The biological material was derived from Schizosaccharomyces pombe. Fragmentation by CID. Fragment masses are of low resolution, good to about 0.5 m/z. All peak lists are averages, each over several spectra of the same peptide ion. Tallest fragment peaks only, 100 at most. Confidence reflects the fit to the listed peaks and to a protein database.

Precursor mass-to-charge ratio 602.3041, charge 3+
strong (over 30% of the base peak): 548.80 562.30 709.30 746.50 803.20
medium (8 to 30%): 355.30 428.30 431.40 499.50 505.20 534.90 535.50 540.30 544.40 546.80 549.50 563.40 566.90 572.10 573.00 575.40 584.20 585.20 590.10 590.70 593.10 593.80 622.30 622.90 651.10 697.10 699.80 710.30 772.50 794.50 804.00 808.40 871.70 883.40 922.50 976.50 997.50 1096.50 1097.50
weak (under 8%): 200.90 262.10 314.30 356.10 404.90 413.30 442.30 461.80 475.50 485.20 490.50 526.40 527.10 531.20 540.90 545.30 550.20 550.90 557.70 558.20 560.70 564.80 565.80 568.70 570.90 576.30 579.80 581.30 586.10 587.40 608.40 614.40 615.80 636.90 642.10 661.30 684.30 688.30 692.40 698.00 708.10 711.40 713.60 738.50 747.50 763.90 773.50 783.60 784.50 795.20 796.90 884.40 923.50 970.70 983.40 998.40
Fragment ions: 562.30 y5; 709.30 y6; 803.20 y14++; 548.80 b10++; 746.50 y13++; 622.30 b11++; 710.30 y6 iso1; 697.10 y12++; 772.50 b14++; 563.40 y5 iso1; 355.30 y6++; 1096.50 b10; 505.20 y4; 499.50 b9++; 883.40 b8; 997.50 b9; 546.80 y10++; 922.50 y8; 808.40 y7; 1097.50 b10 iso1; 651.10 b12++; 461.80 y8++; 884.40 b8 iso1; 262.10 y2; 442.30 b8++; 998.40 b9 iso1; 413.30 b4; 923.50 y8 iso1
Possible peptides:
1. AELVYHGINVFGNESR (prob. 99%)
Mods: none
Formula: C80H121N23O25
Calculated mass: 1803.8904 Da
Intensity explained: 55%
Protein match: 5'-3' exoribonuclease 1 (exo2, P40383)
Location: 732-747
Residues whose order the peaks leave open: A1-E2, Y5-H6, G7-I8, N13-E14, S15-R16